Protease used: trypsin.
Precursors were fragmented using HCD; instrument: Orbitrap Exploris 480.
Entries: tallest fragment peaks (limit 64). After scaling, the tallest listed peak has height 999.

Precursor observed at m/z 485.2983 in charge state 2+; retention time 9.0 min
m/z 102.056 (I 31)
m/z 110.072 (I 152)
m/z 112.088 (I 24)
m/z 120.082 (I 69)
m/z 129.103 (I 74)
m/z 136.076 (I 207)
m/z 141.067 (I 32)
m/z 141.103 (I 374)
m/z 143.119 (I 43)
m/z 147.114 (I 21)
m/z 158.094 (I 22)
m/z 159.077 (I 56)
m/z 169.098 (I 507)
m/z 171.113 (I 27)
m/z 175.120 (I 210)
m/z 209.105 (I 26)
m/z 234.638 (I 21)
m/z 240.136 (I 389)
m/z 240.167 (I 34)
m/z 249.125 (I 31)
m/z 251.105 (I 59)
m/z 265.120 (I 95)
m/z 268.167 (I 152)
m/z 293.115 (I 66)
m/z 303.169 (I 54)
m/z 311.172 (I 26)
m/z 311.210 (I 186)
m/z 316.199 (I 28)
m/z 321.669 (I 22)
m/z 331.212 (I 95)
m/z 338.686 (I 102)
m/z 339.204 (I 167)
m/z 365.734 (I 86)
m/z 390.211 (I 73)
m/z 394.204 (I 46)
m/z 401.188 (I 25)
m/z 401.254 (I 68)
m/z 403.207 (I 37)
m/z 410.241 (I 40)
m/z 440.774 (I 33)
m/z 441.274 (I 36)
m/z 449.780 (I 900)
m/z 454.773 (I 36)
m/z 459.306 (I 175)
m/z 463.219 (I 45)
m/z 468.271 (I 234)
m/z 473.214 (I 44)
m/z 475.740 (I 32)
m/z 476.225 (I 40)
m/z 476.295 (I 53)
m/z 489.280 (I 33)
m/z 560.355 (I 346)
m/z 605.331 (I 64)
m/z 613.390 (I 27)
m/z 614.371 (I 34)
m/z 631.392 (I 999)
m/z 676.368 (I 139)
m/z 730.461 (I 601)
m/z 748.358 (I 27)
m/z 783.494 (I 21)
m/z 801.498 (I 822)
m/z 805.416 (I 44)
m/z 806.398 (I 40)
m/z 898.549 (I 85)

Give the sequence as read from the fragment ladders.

Precursor record: m/z 485.2983 | charge 2+ | neutral mass 968.582 Da.

y ladder from the C-terminus, baseline water + proton = 19.018:
y1 175.120: +156.102 = R
y 459.306: +284.186 = possibly K + R
y 560.355: +101.049 = T
y 631.392: +71.037 = A
y 730.461: +99.069 = V
y 801.498: +71.037 = A
y 898.549: +97.051 = P
What remains between the final y ion and the whole peptide (MH+)? 71.04 = A

b series (read from the N-terminus; start 1.007, a proton):
b2 169.098: +168.091 = possibly A + P
b3 240.136: +71.038 = A
b4 339.204: +99.068 = V
b5 410.241: +71.037 = A

Result: APAVAT<284.186>R, incomplete where a mass is shown.

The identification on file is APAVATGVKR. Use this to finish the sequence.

The gap of 284.186 is GVK, calculated 284.185.
Calculated mass 968.577 Da; observed 968.582 Da.

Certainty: 99%
Peaks accounted for:
112.09	imm. R-NH3
141.07	int TG-H2O
141.10	a2
143.12	int AV-CO
158.09	y1-NH3
159.08	int TG
169.10	b2
171.11	int AV
175.12	y1
240.14	b3
268.17	int PAV
311.21	a4
316.20	y6^2
339.20	b4
365.73	y7^2
401.25	y8^2
410.24	b5
440.77	y9-H2O^2
441.27	y9-H2O^2 13C
449.78	y9^2
459.31	y4
476.30	prec-H2O^2
560.36	y5
614.37	y6-NH3
631.39	y6
730.46	y7
783.49	y8-H2O
801.50	y8
898.55	y9